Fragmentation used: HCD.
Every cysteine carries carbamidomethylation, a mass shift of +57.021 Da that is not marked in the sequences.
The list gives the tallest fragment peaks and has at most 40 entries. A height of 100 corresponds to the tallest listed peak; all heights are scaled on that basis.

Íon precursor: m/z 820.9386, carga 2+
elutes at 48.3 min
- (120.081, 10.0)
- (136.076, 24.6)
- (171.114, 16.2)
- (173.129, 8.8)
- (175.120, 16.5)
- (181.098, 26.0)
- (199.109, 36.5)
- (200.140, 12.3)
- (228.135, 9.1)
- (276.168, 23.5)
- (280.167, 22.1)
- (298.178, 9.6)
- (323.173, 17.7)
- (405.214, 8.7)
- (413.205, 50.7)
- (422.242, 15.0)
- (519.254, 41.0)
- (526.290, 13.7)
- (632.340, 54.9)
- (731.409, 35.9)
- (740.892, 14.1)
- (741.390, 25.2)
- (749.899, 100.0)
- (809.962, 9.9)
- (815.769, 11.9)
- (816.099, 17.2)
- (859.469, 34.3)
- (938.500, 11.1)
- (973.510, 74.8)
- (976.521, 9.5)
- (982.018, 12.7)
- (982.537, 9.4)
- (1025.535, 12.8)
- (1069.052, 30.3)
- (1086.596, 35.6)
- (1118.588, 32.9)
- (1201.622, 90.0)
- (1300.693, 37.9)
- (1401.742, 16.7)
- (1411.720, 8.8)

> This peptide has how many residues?
15 amino acid residues.

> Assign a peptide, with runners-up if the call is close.
- AAPTVDLNQVLNETR (99%)

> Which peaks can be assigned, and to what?
171.114 [int. PT-CO], 175.120 [y1], 181.098 [int. PT-H2O], 199.109 [int. PT], 200.140 [int. LN-CO], 228.135 [int. LN], 276.168 [y2], 280.167 [int. PTV-H2O], 298.178 [int. PTV], 323.173 [b4-H2O], 405.214 [y3], 413.205 [int. PTVD], 422.242 [b5-H2O], 519.254 [y4], 526.290 [int. PTVDL], 632.340 [y5], 731.409 [y6], 740.892 [y13-H2O++], 741.390 [y13-NH3++], 749.899 [y13++], 859.469 [y7], 973.510 [y8], 1086.596 [y9], 1201.622 [y10], 1300.693 [y11], 1401.742 [y12]

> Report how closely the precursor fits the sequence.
+5.9 ppm, based on a calculated m/z of 820.9338.

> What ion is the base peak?
The m/z 749.899 peak is y13++, meaning the last 13 residues (PTVDLNQVLNETR), charge 2+.